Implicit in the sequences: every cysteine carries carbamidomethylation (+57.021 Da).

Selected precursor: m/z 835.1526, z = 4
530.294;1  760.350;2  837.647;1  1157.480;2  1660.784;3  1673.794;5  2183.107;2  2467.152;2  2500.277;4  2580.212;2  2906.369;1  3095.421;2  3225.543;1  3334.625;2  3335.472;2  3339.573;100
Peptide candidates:
  NGFIQSLKDDPSQSANVLGEAQKLNDSQAPK, carrying a calcium ion in place of two protons (+37.947 Da) at an undetermined site, probability 40%
Labelled peaks:
y5: 530.294
y14-17^2: 760.350
y27: 2906.369

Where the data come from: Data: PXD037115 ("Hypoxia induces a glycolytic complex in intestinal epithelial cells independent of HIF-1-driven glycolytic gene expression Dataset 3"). Taxonomy: Homo sapiens. Sample conditions: strain: Caco-2; material: cells. Peptides were generated by digestion with trypsin. MS instrument: Q Exactive. Processing: isotope clusters collapsed and converted to charge 1; other peaks left as measured.